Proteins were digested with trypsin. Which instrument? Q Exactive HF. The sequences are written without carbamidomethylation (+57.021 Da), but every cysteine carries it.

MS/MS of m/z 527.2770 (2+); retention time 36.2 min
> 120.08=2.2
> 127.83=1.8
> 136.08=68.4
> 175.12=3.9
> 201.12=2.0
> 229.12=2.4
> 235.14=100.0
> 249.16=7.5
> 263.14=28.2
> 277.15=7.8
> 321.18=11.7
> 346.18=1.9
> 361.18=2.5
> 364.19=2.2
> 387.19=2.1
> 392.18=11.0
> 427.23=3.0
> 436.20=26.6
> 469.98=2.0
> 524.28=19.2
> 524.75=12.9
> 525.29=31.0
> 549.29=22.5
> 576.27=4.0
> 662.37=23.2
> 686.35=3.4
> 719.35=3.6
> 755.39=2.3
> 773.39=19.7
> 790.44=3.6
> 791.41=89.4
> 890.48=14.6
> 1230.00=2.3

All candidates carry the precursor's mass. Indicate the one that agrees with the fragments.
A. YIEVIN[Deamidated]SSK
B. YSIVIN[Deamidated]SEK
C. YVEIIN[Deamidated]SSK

C.

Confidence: secure, 99%
Fragment assignments: y3 at 321.18, y4 at 436.20, y5 at 549.29, y6 at 662.37, y7 at 791.41, y8 at 890.48, b2 at 263.14, b3 at 392.18, y7-H2O at 773.39, a2 at 235.14, a3 at 364.19, int VE-CO at 201.12, int VE at 229.12, Y immonium at 136.08